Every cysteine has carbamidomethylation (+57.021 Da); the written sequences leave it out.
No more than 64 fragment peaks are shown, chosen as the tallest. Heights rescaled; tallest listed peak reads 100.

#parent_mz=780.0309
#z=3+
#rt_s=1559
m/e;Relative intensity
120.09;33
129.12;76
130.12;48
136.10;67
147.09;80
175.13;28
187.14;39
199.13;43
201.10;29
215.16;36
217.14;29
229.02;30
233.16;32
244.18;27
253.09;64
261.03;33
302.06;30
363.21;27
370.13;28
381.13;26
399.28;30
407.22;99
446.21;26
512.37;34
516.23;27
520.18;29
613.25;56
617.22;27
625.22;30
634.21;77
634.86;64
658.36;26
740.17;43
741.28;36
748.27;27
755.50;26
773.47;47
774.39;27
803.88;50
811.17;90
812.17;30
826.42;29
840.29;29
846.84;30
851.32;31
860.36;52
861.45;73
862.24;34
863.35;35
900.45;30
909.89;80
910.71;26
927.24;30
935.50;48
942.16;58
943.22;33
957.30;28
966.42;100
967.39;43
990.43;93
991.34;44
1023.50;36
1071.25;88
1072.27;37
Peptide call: HDQEDDAMEPFGPHLVLPYK - 99%
Chemical formula: C105H152N26O33S | Calculated mass: 2337.0736 Da | Share of listed intensity explained: 48% | Residues the ladder does not order: H1-D2, E4-D5, P10-F11, G12-H14, P18-Y19
Fragment annotation: 120.09 is immonium F | 136.10 is immonium Y | 147.09 is y1 | 253.09 is b2 | 363.21 is b3-H2O | 381.13 is b3 | 407.22 is y3 | 512.37 is y9^2 | 520.18 is y4 | 625.22 is b5 | 634.21 is y11^2 | 658.36 is b11^2 | 740.17 is b6 | 755.50 is y13-H2O^2 | 803.88 is b14^2 | 811.17 is b7 | 812.17 is b7 iso1 | 860.36 is b15^2 | 909.89 is b16^2 | 942.16 is b8 | 943.22 is b8 iso1 | 957.30 is b17-H2O^2 | 966.42 is y8 or b17^2 | 1023.50 is y9 | 1071.25 is b9 | 1072.27 is b9 iso1

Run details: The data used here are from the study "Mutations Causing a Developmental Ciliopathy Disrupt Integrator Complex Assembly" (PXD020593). The study covers Drosophila melanogaster and Homo sapiens. The sample: strain: S2. The sample was digested using trypsin. MS instrument: Orbitrap Fusion. Expect fragment mass errors of up to 0.5 m/z.